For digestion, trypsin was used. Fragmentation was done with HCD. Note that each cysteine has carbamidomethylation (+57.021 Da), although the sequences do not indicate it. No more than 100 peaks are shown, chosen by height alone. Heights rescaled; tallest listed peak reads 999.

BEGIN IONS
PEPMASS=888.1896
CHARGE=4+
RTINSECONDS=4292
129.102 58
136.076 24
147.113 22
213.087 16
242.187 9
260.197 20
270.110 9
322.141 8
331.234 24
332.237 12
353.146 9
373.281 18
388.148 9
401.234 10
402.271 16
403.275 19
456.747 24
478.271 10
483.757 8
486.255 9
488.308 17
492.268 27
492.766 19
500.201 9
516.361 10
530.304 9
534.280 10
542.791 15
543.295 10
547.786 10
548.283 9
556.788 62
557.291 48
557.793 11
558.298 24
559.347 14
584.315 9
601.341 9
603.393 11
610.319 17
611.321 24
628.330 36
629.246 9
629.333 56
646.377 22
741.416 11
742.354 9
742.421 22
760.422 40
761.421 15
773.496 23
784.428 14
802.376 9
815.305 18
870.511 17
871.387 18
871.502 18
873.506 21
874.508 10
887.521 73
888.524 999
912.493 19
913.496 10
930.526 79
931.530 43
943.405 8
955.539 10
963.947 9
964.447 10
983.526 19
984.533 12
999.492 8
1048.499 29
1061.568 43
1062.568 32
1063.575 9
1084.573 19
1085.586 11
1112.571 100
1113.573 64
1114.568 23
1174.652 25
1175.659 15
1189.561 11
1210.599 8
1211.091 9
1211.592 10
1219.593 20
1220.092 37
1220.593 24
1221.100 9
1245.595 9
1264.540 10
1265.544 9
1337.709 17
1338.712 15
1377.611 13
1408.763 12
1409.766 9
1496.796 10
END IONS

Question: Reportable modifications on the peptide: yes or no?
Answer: No reportable modification.

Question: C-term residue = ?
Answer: Lysine (K)

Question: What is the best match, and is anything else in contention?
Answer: LKQREEQAEPDGTEEADKSAYLMGLNSADLLK
Certainty: 99%
Not ruled out: -

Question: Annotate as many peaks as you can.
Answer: 147.11 y1, 260.20 y2, 373.28 y3, 488.31 y4, 559.35 y5, 646.38 y6, 760.42 y7, 873.51 y8, 930.53 y9, 1061.57 y10, 1174.65 y11, 1337.71 y12, 1408.76 y13, 1219.59 y23(2+), 242.19 b2, 784.43 b6, 912.49 b7, 456.75 b7(2+), 983.53 b8, 492.27 b8(2+), 1112.57 b9, 556.79 b9(2+), 963.95 b17(2+), 129.10 y1-H2O, 1210.60 y23-H2O(2+), 483.76 b8-NH3(2+), 547.79 b9-H2O(2+), 955.54 a8, 1084.57 a9, 213.09 internal-PD, 270.11 internal-PDG, 322.14 internal-SAY, 388.15 internal-NSAD, 500.20 internal-PDGTE, 629.25 internal-PDGTEE, 136.08 immonium Y, 492.77 b8(2+) M+1, 548.28 b9-H2O(2+) M+1, 557.29 b9(2+) M+1, 557.79 b9(2+) M+2, 761.42 y7 M+1, 874.51 y8 M+1, 913.50 b7 M+1, 931.53 y9 M+1, 964.45 b17(2+) M+1, 984.53 b8 M+1, 1062.57 y10 M+1, 1063.58 y10 M+2, 1085.59 a9 M+1, 1113.57 b9 M+1, 1114.57 b9 M+2, 1175.66 y11 M+1, 1211.09 y23-H2O(2+) M+1, 1211.59 y23-H2O(2+) M+2, 1220.09 y23(2+) M+1, 1220.59 y23(2+) M+2, 1221.10 y23(2+) M+3, 1338.71 y12 M+1, 1409.77 y13 M+1

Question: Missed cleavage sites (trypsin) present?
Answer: The enzyme failed to cut after K2, R4 and K18, giving a count of 3.

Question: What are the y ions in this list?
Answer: y1, y2, y3, y4, y5, y6, y7, y8, y9, y10, y11, y12, y13 and y23.